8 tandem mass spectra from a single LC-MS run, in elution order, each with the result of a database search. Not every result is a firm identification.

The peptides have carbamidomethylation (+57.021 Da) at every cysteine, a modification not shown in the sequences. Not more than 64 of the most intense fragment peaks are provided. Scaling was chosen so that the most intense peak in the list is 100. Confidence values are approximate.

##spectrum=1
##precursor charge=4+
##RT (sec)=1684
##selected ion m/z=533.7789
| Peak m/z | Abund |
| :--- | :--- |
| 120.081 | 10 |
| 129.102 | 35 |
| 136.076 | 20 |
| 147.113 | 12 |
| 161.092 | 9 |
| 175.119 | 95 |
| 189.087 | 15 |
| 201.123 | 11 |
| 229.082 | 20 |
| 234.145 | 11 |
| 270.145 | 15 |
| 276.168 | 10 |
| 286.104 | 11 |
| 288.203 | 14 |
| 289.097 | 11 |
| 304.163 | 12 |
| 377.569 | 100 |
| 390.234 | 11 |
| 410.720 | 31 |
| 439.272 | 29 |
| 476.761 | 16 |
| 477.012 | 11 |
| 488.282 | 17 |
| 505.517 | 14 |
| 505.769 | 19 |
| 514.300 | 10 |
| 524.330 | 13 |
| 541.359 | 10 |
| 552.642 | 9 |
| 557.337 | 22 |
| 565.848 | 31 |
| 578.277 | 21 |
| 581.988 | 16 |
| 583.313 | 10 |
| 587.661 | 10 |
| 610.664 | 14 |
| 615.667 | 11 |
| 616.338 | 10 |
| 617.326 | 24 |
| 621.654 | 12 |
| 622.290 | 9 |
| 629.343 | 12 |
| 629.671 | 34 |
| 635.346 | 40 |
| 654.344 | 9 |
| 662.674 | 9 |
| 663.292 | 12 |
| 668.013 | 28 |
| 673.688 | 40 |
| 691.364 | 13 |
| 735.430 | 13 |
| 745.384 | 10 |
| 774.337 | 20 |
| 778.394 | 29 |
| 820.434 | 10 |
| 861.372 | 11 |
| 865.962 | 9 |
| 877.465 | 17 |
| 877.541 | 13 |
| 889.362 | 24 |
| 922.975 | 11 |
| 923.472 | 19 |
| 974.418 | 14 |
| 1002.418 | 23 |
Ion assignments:
  175.119 y1 +R
  541.359 y4 +PIR
  877.541 y8
  439.272 y8 2+
  565.848 y10 2+ +PR
  377.569 y10 3+
  616.338 y17 3+
  635.346 y18 3+ +G
  476.761 y18 4+
  673.688 y19 3+ +D
  505.517 y19 4+
  229.082 b2 +(+42.01)-AD
  286.104 b3 +G
  1002.418 b10
  524.330 y4-NH3
  557.337 y10-NH3 2+
  735.430 y13-NH3 2+
  974.418 a10
  477.012 y18 4+ M+1
  505.769 y19 4+ M+1
Candidates, best first:
* (+42.01)-ADGSSDAAREPRPAPAPIRR (0.90)
Calculated monoisotopic mass: 2131.0883 Da | Bonds covered: 7 of 19 | Observed mass: 2131.086 Da

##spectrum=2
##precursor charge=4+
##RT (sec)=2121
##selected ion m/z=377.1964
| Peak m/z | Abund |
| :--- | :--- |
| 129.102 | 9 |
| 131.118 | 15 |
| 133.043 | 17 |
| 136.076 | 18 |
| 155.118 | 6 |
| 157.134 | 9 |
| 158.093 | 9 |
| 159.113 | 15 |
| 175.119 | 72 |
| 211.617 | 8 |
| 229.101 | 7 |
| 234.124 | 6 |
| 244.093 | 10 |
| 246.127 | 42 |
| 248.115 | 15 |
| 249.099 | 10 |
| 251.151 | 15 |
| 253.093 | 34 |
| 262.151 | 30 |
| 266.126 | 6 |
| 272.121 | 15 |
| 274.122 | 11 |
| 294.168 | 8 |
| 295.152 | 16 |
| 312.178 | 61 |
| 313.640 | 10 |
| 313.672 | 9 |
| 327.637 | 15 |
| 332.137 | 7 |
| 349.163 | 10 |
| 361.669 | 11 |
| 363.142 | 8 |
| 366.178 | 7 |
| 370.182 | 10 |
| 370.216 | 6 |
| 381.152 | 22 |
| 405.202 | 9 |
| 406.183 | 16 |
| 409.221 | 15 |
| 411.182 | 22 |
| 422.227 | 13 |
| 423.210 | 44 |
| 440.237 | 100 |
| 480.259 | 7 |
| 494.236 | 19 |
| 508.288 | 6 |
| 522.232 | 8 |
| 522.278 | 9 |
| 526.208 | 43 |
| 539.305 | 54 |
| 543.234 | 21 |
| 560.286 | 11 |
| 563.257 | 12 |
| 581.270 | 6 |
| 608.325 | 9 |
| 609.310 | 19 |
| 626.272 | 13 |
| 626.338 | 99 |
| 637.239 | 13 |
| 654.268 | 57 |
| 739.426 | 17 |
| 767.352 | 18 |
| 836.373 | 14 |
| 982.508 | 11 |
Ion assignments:
  175.119 y1 +R
  312.178 y2 +H
  440.237 y3 +Q
  539.305 y4 +V
  626.338 y5 +S
  313.672 y5 2+
  739.426 y6 +L
  370.216 y6 2+
  982.508 y8 +DQ
  560.286 y9 2+ +H
  274.122 b2 +LC
  767.352 b6
  158.093 y1-NH3
  294.168 y2-H2O
  295.152 y2-NH3
  422.227 y3-H2O
  423.210 y3-NH3
  522.278 y4-NH3
  608.325 y5-H2O
  609.310 y5-NH3
  246.127 a2
  244.093 int. DQ
  251.151 int. LH
  253.093 int. HD
  266.126 int. QH
  366.178 int. LHD
  381.152 int. HDQ
  411.182 int. CLH
  494.236 int. LHDQ
  526.208 int. CLHD
  133.043 imm C(cam)
Candidates, best first:
* LCLHDQLSVQHR (0.99)
Calculated monoisotopic mass: 1504.7569 Da | Bonds covered: 9 of 11 | Observed mass: 1504.756 Da

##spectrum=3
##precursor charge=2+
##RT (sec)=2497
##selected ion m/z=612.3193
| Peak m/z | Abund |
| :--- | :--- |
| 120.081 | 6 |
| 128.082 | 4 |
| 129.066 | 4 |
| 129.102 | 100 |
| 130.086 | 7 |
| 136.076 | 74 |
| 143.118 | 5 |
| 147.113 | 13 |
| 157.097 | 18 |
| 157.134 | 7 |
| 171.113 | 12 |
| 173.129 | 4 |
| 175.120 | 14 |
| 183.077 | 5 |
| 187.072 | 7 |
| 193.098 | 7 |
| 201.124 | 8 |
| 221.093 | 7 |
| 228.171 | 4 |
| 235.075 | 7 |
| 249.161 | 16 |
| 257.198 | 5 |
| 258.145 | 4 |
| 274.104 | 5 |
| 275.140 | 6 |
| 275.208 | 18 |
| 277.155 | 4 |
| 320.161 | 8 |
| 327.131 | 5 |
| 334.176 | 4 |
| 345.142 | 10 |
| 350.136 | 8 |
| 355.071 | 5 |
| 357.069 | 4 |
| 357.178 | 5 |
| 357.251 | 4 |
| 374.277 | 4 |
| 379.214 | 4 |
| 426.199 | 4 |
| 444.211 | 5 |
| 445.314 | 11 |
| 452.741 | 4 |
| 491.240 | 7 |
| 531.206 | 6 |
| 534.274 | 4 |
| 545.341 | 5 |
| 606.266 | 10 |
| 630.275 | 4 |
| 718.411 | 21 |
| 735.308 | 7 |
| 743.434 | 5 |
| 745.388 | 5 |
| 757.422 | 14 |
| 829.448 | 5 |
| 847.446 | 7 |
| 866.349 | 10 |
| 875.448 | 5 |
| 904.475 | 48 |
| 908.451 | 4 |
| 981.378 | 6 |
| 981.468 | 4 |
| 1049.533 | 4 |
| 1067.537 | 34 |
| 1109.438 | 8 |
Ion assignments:
  147.113 y1 +K
  275.208 y2 +K
  374.277 y3 +V
  445.314 y4 +A
  718.411 y7 +SAD
  847.446 y8 +E
  904.475 y9 +G
  452.741 y9 2+
  1067.537 y10 +Y
  534.274 y10 2+
  157.097 b1 +(+43.01)-I
  320.161 b2 +Y
  130.086 y1-NH3
  257.198 y2-H2O
  357.251 y3-NH3
  829.448 y8-H2O
  1049.533 y10-H2O
  129.102 a1
  143.118 int. AV-CO
  171.113 int. AV
  187.072 int. GE
  193.098 int. YG-CO
  221.093 int. YG
  228.171 int. VK
  274.104 int. GES
  345.142 int. GESA
  350.136 int. YGE
  357.178 int. ADAV
  136.076 imm Y
Candidates, best first:
* (+43.01)-IYGESADAVKK (0.99)
Calculated monoisotopic mass: 1222.6194 Da | Bonds covered: 8 of 10 | Observed mass: 1222.624 Da

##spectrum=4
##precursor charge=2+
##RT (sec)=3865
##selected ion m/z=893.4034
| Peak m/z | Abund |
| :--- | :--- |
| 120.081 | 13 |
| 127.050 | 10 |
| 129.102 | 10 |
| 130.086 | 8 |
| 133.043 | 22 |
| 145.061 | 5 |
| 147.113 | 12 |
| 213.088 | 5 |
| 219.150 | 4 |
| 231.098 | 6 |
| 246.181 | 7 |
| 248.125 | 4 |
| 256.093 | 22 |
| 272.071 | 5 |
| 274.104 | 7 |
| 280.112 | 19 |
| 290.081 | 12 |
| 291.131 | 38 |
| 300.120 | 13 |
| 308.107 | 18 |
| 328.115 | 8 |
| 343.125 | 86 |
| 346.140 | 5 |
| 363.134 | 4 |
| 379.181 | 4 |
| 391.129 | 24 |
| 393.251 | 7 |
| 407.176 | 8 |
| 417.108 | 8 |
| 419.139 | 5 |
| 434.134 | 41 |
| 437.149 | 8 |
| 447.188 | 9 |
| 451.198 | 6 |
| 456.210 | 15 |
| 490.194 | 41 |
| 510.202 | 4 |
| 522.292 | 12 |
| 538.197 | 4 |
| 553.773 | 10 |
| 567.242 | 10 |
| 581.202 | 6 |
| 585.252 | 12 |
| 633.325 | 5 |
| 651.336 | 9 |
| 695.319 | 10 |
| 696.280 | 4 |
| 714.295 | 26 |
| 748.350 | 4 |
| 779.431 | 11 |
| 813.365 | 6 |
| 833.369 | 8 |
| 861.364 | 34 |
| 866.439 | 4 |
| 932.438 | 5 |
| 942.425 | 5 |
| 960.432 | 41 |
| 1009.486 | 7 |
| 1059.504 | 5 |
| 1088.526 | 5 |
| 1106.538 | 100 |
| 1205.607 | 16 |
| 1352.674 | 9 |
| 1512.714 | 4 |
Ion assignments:
  147.113 y1 +K
  246.181 y2 +V
  393.251 y3 +F
  522.292 y4 +E
  651.336 y5 +E
  779.431 y6 +K
  1009.486 y8 +DD
  1106.538 y9 +P
  553.773 y9 2+
  1205.607 y10 +V
  1352.674 y11 +F
  1512.714 y12 +C
  145.061 b1 +(+43.01)-T
  274.104 b2 +E
  434.134 b3 +C
  581.202 b4 +F
  129.102 y1-H2O
  130.086 y1-NH3
  633.325 y5-H2O
  1088.526 y9-H2O
  748.350 y12-NH3 2+
  256.093 b2-H2O
  328.115 int. PDD
  407.176 int. CFV
  419.139 int. ECF-H2O
  437.149 int. ECF
  456.210 int. PDDK
  585.252 int. PDDKE
  714.295 int. PDDKEE
  120.081 imm F
  133.043 imm C(cam)
Candidates, best first:
* (+43.01)-TECFVPDDKEEFVK (0.99)
Calculated monoisotopic mass: 1784.7927 Da | Bonds covered: 12 of 13 | Observed mass: 1784.792 Da

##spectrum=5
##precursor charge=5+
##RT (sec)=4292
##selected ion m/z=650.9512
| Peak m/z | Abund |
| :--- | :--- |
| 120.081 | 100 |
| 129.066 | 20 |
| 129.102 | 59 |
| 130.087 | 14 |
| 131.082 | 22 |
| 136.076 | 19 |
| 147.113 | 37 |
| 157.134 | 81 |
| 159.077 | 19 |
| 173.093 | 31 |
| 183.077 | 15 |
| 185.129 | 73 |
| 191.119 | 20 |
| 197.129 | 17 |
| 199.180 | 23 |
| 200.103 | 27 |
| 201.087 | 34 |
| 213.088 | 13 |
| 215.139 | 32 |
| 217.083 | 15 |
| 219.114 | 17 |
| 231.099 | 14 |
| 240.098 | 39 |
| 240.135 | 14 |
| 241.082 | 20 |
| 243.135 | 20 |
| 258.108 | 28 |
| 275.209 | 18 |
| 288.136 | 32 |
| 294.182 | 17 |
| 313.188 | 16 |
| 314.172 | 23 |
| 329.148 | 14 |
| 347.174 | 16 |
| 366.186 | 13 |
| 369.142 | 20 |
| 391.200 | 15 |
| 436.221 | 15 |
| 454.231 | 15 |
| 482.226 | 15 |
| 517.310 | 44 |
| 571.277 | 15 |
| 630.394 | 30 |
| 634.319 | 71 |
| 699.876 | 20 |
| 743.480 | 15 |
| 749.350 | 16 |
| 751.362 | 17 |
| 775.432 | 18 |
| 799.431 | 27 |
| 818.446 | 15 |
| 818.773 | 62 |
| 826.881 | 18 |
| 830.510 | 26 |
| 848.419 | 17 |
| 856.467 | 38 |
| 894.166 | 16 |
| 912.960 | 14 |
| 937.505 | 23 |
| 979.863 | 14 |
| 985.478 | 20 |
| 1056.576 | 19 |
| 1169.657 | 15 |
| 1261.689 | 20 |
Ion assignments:
  147.113 y1 +K
  275.209 y2 +K
  517.310 y4 +NQ
  630.394 y5 +I
  743.480 y6 +L
  830.510 y7 +S
  1261.689 y11
  699.876 y12 2+ +H
  818.773 y21 3+
  856.467 y22 3+ +I
  894.166 y23 3+ +L
  979.863 y25 3+ +QE
  185.129 b2 +LA
  314.172 b3 +E
  571.277 b5 +QE
  129.102 y1-H2O
  130.087 y1-NH3
  157.134 a2
  329.148 int. AEQ
Candidates, best first:
* LAEQELIETSERVQLLHSQ(+0.98)NTSLINQKK (0.45)
* LAEQELIETSERVQLLHSQN(+0.98)TSLINQKK (0.40)
Too few site-determining ions to place the modification firmly.
Observed mass: 3249.720 Da

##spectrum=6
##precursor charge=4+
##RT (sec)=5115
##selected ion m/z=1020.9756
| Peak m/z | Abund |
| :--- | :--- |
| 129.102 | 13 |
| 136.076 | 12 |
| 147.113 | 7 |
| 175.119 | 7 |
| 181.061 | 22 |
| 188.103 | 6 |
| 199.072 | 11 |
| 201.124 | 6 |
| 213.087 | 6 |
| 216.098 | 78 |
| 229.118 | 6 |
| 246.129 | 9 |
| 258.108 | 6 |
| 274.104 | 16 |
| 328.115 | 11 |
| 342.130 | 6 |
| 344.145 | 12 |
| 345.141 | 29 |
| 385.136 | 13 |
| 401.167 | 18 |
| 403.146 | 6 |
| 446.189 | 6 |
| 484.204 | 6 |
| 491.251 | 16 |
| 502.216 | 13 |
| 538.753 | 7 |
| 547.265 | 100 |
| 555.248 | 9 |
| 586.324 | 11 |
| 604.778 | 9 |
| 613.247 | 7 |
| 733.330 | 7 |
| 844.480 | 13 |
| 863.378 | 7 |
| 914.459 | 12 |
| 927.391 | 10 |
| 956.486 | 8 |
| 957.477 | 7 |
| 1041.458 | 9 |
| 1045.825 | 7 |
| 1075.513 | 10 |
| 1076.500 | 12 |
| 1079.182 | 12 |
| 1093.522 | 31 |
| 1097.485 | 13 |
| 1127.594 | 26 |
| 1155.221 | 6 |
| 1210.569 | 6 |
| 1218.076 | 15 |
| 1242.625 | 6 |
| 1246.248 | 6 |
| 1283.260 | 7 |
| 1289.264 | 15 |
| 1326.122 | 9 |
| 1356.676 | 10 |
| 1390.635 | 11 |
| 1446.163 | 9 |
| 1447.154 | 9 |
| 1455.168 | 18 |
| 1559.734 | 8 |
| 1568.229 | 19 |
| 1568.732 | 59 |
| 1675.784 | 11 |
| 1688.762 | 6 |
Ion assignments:
  175.119 y1 +R
  491.251 y3 +RC
  246.129 y3 2+
  1093.522 y8
  547.265 y8 2+
  604.778 y9 2+ +D
  733.330 y11 2+ +QE
  1097.485 y17 2+
  1218.076 y19 2+ +KI
  1326.122 y21 2+ +TD
  1390.635 y22 2+ +E
  1568.229 y26 2+
  1045.825 y26 3+
  216.098 b2 +SQ
  345.141 b3 +E
  446.189 b4 +T
  1075.513 y8-H2O
  1076.500 y8-NH3
  538.753 y8-NH3 2+
  1446.163 y23-NH3 2+
  199.072 b2-NH3
  328.115 b3-NH3
  1041.458 b11-H2O
  188.103 a2
  201.124 int. DL-CO
  213.087 int. DP
  229.118 int. DL
  258.108 int. QE
  274.104 int. TGD
  342.130 int. EDP
  344.145 int. DLD
  401.167 int. GDLD
  403.146 int. ETGD
  136.076 imm Y
  1568.732 y26 2+ M+1
Candidates, best first:
* SQETGDLDVGGLQETDKIIEVEEEQEDPYLNDRCR with an M+1 precursor (0.80)
* SQETGDLDVGGLQ(+0.98)ETDKIIEVEEEQEDPYLNDRCR (0.05)
Either deamidation, or the instrument picked a heavier isotope.
Observed mass: 4079.873 Da (M+1 peak)

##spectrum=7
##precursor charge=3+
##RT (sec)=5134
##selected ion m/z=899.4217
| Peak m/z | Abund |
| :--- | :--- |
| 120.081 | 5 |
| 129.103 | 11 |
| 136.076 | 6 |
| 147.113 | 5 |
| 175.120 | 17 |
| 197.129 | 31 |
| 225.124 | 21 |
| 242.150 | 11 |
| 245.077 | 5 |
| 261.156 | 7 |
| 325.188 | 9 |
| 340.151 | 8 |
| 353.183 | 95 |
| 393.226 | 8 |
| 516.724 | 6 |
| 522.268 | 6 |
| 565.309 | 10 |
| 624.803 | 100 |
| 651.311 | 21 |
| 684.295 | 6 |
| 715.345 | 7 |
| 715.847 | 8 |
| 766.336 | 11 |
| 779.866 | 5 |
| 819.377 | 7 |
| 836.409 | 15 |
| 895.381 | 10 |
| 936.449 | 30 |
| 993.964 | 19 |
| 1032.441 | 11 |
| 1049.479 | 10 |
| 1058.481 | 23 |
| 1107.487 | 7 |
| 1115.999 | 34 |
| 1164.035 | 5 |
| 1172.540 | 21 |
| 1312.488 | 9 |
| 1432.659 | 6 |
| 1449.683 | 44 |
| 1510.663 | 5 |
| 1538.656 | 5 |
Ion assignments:
  175.120 y1 +R
  393.226 y3 +FA
  522.268 y4 +E
  651.311 y5 +E
  766.336 y6 +D
  895.381 y7 +E
  1032.441 y8 +H
  516.724 y8 2+
  715.345 y11 2+ +RQL
  779.866 y12 2+ +E
  836.409 y13 2+ +L
  936.449 y15 2+ +AE
  993.964 y16 2+ +D
  1058.481 y17 2+ +E
  1115.999 y18 2+ +D
  1172.540 y19 2+ +L
  225.124 b2 +(-17.03)-QL
  353.183 b3 +Q
  1049.479 y17-H2O 2+
  1107.487 y18-NH3 2+
  1164.035 y19-NH3 2+
  197.129 a2
  325.188 a3
  242.150 int. LQ
  245.077 int. DE
  120.081 imm F
  715.847 y11 2+ M+1
Candidates, best first:
* (-17.03)-QLQLDEDAELERQLHEDEEFAR (0.99)
Calculated monoisotopic mass: 2695.2362 Da | Bonds covered: 16 of 21 | Observed mass: 2695.243 Da

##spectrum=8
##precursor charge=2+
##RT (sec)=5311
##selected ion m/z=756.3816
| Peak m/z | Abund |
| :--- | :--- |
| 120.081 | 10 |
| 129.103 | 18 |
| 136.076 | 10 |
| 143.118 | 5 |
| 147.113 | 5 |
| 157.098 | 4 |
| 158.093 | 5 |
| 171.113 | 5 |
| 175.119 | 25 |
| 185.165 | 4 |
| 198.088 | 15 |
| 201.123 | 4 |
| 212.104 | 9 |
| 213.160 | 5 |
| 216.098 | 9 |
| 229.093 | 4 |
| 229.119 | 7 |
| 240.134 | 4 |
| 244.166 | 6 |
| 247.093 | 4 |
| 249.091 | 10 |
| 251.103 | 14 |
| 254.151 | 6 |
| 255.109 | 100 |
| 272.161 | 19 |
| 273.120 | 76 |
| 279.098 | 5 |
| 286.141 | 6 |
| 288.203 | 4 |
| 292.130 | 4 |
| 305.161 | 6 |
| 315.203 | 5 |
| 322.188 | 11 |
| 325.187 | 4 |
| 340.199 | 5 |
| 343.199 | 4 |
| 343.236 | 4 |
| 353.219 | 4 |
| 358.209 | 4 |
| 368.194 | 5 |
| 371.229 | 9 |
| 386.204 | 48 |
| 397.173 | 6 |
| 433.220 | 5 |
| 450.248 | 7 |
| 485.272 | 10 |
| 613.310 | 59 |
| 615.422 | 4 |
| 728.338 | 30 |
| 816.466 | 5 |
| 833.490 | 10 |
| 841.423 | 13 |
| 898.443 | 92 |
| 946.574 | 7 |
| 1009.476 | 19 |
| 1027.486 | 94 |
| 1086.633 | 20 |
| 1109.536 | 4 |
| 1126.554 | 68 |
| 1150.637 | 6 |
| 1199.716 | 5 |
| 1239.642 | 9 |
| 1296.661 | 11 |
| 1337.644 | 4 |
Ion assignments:
  175.119 y1 +R
  322.188 y2 +F
  450.248 y3 +Q
  613.310 y4 +Y
  728.338 y5 +D
  841.423 y6 +L
  898.443 y7 +G
  1027.486 y8 +E
  1126.554 y9 +V
  1239.642 y10 +L
  1296.661 y11 +G
  216.098 b2 +(+43.01)-AT
  273.120 b3 +G
  386.204 b4 +L
  485.272 b5 +V
  1337.644 b12
  158.093 y1-NH3
  305.161 y2-NH3
  433.220 y3-NH3
  1009.476 y8-H2O
  1109.536 y9-NH3
  198.088 b2-H2O
  255.109 b3-H2O
  368.194 b4-H2O
  358.209 a4
  143.118 int. GL-CO
  171.113 int. GL
  185.165 int. LV-CO
  201.123 int. VE-CO
  213.160 int. LV
  229.119 int. VE
  251.103 int. DY-CO
  254.151 int. TGL-H2O
  272.161 int. TGL
  279.098 int. DY
  286.141 int. VEG
  292.130 int. YQ
  371.229 int. TGLV
  120.081 imm F
  136.076 imm Y
Candidates, best first:
* (+43.01)-ATGLVEGLDYQFR (0.99)
Calculated monoisotopic mass: 1510.7416 Da | Bonds covered: 11 of 12 | Observed mass: 1510.749 Da

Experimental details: Biological source: Homo sapiens. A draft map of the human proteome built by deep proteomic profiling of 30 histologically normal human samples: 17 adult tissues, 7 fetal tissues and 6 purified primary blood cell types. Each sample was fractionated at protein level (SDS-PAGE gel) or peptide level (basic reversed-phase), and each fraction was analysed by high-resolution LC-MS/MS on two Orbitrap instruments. Experimental condition: clinical group: histologically normal; time: fetal; material: heart; extract: basic reversed-phase peptide fractionation; method: basic reversed-phase fractionation, LTQ Orbitrap Elite; fraction: 05. The peptides come from proteins digested with trypsin. These are HCD spectra.